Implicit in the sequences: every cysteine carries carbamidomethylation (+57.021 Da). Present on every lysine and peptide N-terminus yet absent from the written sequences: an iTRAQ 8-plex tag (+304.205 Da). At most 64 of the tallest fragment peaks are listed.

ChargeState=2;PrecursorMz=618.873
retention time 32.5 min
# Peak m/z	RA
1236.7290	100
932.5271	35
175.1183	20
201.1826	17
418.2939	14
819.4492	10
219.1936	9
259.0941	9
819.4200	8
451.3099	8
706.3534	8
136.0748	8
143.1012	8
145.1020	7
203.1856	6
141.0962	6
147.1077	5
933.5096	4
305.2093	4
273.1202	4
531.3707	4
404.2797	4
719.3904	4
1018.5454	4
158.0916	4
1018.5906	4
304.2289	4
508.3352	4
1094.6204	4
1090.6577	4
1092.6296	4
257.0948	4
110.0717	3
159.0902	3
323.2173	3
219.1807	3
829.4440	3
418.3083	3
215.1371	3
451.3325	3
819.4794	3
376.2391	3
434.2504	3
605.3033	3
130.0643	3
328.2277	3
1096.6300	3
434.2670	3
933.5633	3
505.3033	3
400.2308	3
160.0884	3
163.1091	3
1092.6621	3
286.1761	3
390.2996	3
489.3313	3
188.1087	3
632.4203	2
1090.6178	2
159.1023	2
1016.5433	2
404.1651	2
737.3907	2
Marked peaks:
ion	m/z
y1-NH3	158.09
y1	175.12
y2-NH3	273.12
whole tag	305.21
a1	390.30
y3-NH3	404.17
b1	418.29
b2	531.37
y5	605.30
b3	632.42
y6	706.35
y7	819.45
Shortlist:
1. LITLAMDR, 0.90
Modifications: only the fixed ones
Calculated monoisotopic mass: 1235.7214 Da
Intensity explained: 19%
Backbone bonds with an ion: 4 of 7
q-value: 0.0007
Observed mass: 1235.731 Da
Order not shown by the fragments: L4-D7

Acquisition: The analysed material came from Arachis hypogaea. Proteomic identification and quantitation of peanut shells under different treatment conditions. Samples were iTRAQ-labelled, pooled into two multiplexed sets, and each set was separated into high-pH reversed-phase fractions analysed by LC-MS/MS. Conditions of this sample: run type: fraction series; material: shell; extract: high-pH reversed-phase peptide fraction; itraq channels: mixed treatment conditions. Enzyme: trypsin. Measurements were performed with TripleTOF 5600 as the instrument.